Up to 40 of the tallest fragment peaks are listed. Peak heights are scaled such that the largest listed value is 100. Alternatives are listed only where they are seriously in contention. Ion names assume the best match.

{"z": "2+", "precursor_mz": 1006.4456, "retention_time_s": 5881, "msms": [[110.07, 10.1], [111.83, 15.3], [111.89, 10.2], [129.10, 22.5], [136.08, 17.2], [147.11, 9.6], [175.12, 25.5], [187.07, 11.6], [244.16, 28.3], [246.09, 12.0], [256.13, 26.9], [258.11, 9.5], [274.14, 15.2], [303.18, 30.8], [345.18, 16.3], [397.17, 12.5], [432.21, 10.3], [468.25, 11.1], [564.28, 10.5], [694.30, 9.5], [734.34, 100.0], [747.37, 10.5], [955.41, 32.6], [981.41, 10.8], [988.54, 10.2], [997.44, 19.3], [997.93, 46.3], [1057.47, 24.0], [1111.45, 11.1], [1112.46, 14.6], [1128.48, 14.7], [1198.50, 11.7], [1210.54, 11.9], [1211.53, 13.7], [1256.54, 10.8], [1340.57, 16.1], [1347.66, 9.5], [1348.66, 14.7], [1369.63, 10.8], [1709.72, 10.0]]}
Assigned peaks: y1 175.12, y2 303.18, y5 694.30, y7 955.41, y9 1198.50, y11^2+ 734.34, b2 246.09, b9 1057.47, precursor-18^2+ 997.44, precursor-17^2+ 997.93, int(EQ) 258.11
Likeliest peptide: NMSPDLRQDFNMMEQR - 90%
Modified residues: none
Calculated monoisotopic mass: 2010.8710 Da
Explained intensity: 45%
Cleavages seen: 7 of 15
Protein: Gamma-adducin (Add3, Q9QYB5)
Order not shown by the fragments: N1-M2, S3-D5, L6-R7, Q8-D9, F10-N11, M12-E14

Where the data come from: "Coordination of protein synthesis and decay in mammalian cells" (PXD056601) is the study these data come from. The sample comes from Mus musculus. Proteins were subjected to digestion with trypsin. Data were collected with HCD fragmentation on Orbitrap Exploris 480.